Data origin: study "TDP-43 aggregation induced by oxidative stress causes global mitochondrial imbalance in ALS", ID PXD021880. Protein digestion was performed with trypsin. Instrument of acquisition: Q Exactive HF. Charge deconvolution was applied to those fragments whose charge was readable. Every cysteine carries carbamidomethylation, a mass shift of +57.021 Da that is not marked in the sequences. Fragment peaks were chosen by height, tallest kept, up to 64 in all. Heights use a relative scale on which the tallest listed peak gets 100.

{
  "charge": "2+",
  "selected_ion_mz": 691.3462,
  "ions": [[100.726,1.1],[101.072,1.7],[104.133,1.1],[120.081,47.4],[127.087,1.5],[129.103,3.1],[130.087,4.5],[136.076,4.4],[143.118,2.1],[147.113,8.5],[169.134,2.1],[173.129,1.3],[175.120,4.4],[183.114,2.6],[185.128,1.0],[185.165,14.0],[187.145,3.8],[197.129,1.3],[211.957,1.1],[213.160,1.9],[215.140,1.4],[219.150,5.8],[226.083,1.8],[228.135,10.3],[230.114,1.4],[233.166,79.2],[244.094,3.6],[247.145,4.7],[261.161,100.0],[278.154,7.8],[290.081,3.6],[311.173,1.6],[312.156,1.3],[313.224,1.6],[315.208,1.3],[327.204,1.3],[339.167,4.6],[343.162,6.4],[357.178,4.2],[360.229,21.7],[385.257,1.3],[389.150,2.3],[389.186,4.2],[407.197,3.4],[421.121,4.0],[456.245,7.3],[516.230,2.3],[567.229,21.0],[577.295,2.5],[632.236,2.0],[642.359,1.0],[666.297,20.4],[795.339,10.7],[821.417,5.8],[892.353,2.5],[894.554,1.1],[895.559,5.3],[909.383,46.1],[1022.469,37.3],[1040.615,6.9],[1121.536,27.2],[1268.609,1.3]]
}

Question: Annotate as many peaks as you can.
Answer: 261.16: b2; 233.17: a2; 120.08: imm. F; 909.38: y7; 1022.47: y8; 1121.54: y9; 360.23: b3; 567.23: y4; 666.30: y5; 185.17: int(VI-CO); 795.34: y6; 228.14: int(IN); 147.11: y1; 278.15: y2; 456.25: int(VINE); 343.16: int(NEV); 219.15: int(FV-CO); 247.15: int(FV); 339.17: int(INE-H2O); 130.09: y1-NH3; 357.18: int(INE); 389.19: y3-H2O; 421.12: int(CEM); 244.09: int(NE); 290.08: int(CE); 407.20: y3; 129.10: y1-H2O; 892.35: y7-NH3; 389.15: int(EVC); 213.16: int(VI); 226.08: int(NE-H2O); 327.20: int(VIN); 1268.61: y10

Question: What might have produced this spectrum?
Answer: LFVINEVCEMK (near certain, 99%)